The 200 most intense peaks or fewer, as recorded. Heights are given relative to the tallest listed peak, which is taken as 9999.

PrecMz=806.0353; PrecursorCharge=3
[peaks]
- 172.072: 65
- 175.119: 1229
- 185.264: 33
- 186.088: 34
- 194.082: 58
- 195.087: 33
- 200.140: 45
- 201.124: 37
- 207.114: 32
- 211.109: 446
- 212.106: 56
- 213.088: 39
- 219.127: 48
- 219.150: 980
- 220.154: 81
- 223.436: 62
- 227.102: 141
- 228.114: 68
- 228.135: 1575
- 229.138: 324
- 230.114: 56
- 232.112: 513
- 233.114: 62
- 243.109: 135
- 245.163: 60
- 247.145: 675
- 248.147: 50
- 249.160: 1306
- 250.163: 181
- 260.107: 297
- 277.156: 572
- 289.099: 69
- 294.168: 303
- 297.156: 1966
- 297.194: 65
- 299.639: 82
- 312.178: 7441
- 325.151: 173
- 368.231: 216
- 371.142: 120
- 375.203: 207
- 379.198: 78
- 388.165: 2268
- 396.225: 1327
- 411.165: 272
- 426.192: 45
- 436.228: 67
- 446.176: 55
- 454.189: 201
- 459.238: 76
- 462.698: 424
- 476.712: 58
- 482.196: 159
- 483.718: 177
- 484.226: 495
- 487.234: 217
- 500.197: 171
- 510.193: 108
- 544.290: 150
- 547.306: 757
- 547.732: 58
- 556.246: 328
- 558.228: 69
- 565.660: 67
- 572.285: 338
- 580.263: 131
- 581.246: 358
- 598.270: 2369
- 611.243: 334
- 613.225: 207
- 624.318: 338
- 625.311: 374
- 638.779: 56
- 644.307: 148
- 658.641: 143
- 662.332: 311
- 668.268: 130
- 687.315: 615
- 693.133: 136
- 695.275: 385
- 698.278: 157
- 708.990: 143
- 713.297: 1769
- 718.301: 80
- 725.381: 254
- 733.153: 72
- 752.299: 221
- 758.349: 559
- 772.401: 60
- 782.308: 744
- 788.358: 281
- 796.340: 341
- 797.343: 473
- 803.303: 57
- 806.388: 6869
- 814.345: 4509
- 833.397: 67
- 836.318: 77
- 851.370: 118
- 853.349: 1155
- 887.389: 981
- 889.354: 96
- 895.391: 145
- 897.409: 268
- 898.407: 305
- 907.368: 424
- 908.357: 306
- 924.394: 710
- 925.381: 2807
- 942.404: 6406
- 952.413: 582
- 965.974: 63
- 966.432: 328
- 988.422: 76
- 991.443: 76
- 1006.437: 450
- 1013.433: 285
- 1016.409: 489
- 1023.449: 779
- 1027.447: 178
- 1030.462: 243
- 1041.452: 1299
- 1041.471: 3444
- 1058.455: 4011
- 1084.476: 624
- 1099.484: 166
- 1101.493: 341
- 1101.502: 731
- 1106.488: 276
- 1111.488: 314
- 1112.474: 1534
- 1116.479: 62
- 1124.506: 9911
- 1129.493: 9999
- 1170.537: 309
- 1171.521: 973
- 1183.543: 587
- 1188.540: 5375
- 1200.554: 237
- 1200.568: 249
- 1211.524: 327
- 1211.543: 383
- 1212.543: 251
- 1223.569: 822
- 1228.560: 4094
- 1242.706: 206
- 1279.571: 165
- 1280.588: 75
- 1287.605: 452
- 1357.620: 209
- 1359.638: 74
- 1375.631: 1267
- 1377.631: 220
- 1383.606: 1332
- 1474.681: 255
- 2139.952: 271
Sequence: YITGHDAEGNAVFVQTDNGDHR
Conf.: 99%
Mods: none; Molecular formula: C102H150N32O37; Theoretical neutral mass: 2415.0840 Da; Matched intensity: 61%; Backbone bonds with an ion: 17 of 21; Measured neutral mass: 2415.084 Da; Residues whose order the peaks leave open: Y1-I2, T3-G4, G9-N10, G19-D20
Ion assignments:
int(GN)	172.072
y1	175.119
int(NA)	186.088
int(GH)	195.087
int(VQ-CO)	200.140
int(VF-CO)	219.150
int(VF-CO) 13C	220.154
int(VQ)	228.135
int(VQ) 13C	229.138
int(QT)	230.114
int(GNA)	243.109
int(VF)	247.145
int(VF) 13C	248.147
a2	249.160
a2 13C	250.163
b2	277.156
y2-H2O	294.168
y5++	299.639
y2	312.178
int(FVQ)	375.203
int(TGHD)	411.165
y8-H2O++	462.698
y4	484.226
a5	544.290
b11-H2O++	556.246
b5	572.285
y5-H2O	580.263
y5-NH3	581.246
y5	598.270
y11++	644.307
b6	687.315
y6	713.297
b7	758.349
y7-H2O	796.340
y7	814.345
b8	887.389
y8-H2O	924.394
y8-NH3	925.381
y8	942.404
y18++	991.443
a10	1030.462
y9	1041.471
b10	1058.455
a11	1101.502
b11-H2O	1111.488
b11-NH3	1112.474
b11	1129.493
y10-H2O	1170.537
y10-NH3	1171.521
y10	1188.540
a12	1200.568
b12-NH3	1211.524
b12	1228.560
y11	1287.605
b13-H2O	1357.620
b13	1375.631
y20	2139.952

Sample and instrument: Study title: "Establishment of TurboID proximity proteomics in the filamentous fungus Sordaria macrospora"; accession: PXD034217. The specimen is from Sordaria macrospora. Conditions of this sample: material: mycelium; medium: Sordaria Westergaard's medium with 50 nM biotin and 40 mg/L arginine; time: 4 days growth; treatment: biotin boost 10 µM, 30 min; extract: biotin affinity purification (Strep-Tactin). The proteins had been digested by trypsin. Instrument: Q Exactive HF. Peaks come from MaxQuant's processed lists, in which most multiply charged fragments are given as 1+.